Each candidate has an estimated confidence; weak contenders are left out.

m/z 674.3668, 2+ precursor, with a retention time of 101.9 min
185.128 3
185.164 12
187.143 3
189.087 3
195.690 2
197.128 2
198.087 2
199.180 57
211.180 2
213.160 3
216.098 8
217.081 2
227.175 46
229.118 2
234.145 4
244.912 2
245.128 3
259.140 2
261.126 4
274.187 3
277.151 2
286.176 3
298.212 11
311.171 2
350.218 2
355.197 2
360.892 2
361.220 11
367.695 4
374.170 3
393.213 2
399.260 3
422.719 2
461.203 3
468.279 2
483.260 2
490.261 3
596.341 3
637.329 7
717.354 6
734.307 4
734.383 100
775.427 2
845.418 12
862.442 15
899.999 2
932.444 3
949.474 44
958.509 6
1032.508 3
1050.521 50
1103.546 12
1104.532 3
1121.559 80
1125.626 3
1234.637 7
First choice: LLATSQPFESVR - 0.99
Modified residues: none
Chemical formula: C60H98N16O19
Error: -0.3 ppm
Explained intensity: 88%
Bond coverage: 10 of 11
Source protein: tRNA-splicing ligase RtcB (rtcB, Q8KET1)
Organism: Chlorobaculum tepidum
Measured neutral mass: 1346.719 Da
Peak annotations: 274.187 y2; 361.220 y3; 490.261 y4; 637.329 y5; 734.383 y6; 367.695 y6++; 862.442 y7; 949.474 y8; 1050.521 y9; 1121.559 y10; 1234.637 y11; 227.175 b2; 298.212 b3; 399.260 b4; 717.354 y6-NH3; 845.418 y7-NH3; 422.719 y7-H2O++; 932.444 y8-NH3; 1032.508 y9-H2O; 1103.546 y10-H2O; 1104.532 y10-NH3; 468.279 b5-H2O; 596.341 b6-H2O; 199.180 a2; 185.128 LA internal; 189.087 TS internal; 198.087 SQ-H2O internal; 216.098 SQ internal; 217.081 ES internal; 245.128 PF internal; 286.176 LAT internal; 374.170 PFE internal; 461.203 PFES internal

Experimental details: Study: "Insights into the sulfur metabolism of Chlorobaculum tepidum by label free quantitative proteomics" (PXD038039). Species: Chlorobaculum tepidum TLS. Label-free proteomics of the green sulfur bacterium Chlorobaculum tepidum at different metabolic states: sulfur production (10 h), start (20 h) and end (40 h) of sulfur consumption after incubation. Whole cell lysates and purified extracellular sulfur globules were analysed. Conditions of this sample: material: whole cell lysate; time: 40 hours post incubation. Proteolysis: trypsin. MS2 fragmentation method: HCD.